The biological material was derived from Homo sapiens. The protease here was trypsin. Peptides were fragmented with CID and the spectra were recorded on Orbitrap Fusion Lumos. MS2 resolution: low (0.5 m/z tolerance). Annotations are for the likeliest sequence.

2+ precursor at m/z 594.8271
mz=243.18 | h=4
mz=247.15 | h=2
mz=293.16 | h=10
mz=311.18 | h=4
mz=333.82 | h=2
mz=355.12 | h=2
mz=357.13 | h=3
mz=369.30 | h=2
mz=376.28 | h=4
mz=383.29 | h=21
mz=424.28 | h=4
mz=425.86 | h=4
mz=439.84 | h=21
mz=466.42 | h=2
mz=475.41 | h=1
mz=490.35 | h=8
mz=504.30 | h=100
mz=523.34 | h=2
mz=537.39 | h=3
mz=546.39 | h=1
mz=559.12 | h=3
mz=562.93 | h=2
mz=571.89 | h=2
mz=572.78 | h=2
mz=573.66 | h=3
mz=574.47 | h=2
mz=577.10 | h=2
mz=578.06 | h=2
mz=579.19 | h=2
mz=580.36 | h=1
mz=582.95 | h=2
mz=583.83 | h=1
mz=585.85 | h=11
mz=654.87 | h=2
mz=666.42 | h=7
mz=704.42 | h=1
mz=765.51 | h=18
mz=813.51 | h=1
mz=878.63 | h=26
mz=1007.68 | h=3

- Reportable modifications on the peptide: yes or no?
  Yes, the peptide is modified: a TMT 6/10/11-plex tag on the N-terminus.

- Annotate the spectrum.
  311.18 = y2 +EY; 424.28 = y3 +L; 523.34 = y4 +V; 537.39 = b3 +[TMT6plex]-HVA; 666.42 = b4 +E; 333.82 = b4++; 765.51 = b5 +V; 383.29 = b5++; 878.63 = b6 +L; 439.84 = b6++; 1007.68 = b7 +E; 504.30 = b7++; 293.16 = y2-H2O; 585.85 = prec-H2O++

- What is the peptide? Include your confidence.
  {"[TMT6plex]-HVAEVLEY": "very strong, 99%"}

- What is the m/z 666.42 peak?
  At m/z 666.42: b4, corresponding to the first 4 residues (HVAE), charge 1+.

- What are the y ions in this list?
  y2, y3 and y4.

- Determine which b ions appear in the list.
  b3, b4, b5, b6 and b7.